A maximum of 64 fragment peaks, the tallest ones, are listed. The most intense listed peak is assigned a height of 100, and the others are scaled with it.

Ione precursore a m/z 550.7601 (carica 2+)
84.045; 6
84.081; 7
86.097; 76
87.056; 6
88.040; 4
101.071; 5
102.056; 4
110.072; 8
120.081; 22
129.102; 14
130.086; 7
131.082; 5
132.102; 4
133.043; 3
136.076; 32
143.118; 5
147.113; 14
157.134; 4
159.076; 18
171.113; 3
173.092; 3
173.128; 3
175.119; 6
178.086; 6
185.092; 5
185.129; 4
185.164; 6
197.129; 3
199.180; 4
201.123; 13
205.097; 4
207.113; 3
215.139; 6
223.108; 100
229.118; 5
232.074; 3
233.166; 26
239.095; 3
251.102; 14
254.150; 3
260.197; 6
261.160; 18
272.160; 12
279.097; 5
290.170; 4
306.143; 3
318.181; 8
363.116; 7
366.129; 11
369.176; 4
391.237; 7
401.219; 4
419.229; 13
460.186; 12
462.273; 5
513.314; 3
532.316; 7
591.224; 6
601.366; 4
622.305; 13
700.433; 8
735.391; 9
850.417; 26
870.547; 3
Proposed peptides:
* SYDIC[Carbamidomethyl]AMIK (99%)
Explained intensity: 59%; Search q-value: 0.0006; Taxon: Giardia intestinalis; Order not shown by the fragments: S1-Y2
Fragment annotation:
84.045; 6 (unassigned)
84.081; 7 (imm. K-NH3)
86.097; 76 (imm. L/I)
87.056; 6 (unassigned)
88.040; 4 (imm. D)
101.071; 5 (unassigned)
102.056; 4 (unassigned)
110.072; 8 (unassigned)
120.081; 22 (unassigned)
129.102; 14 (y1-H2O)
130.086; 7 (y1-NH3)
131.082; 5 (unassigned)
132.102; 4 (unassigned)
133.043; 3 (imm. C(cam))
136.076; 32 (imm. Y)
143.118; 5 (unassigned)
147.113; 14 (y1)
157.134; 4 (unassigned)
159.076; 18 (unassigned)
171.113; 3 (unassigned)
173.092; 3 (unassigned)
173.128; 3 (unassigned)
175.119; 6 (unassigned)
178.086; 6 (unassigned)
185.092; 5 (unassigned)
185.129; 4 (unassigned)
185.164; 6 (unassigned)
197.129; 3 (unassigned)
199.180; 4 (unassigned)
201.123; 13 (internal DI-CO)
205.097; 4 (unassigned)
207.113; 3 (unassigned)
215.139; 6 (unassigned)
223.108; 100 (a2)
229.118; 5 (internal DI)
232.074; 3 (internal C[Carbamidomethyl]A)
233.166; 26 (unassigned)
239.095; 3 (unassigned)
251.102; 14 (b2)
254.150; 3 (unassigned)
260.197; 6 (y2)
261.160; 18 (unassigned)
272.160; 12 (unassigned)
279.097; 5 (internal YD)
290.170; 4 (unassigned)
306.143; 3 (unassigned)
318.181; 8 (unassigned)
363.116; 7 (internal C[Carbamidomethyl]AM)
366.129; 11 (b3)
369.176; 4 (unassigned)
391.237; 7 (y3)
401.219; 4 (unassigned)
419.229; 13 (unassigned)
460.186; 12 (internal DIC[Carbamidomethyl]A)
462.273; 5 (y4)
513.314; 3 (unassigned)
532.316; 7 (unassigned)
591.224; 6 (unassigned)
601.366; 4 (unassigned)
622.305; 13 (y5)
700.433; 8 (unassigned)
735.391; 9 (y6)
850.417; 26 (y7)
870.547; 3 (unassigned)

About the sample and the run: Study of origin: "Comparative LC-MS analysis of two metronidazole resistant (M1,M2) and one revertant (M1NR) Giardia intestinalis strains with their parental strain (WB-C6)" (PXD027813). The sample originates from Giardia lamblia ATCC 50803. Experimental condition: material: trophozoite cells; medium: TYI-S-33; strain: WB-C6; genotype: parental, metronidazole sensitive. Digestion of the proteins employed trypsin. Setup: Q Exactive Plus, HCD.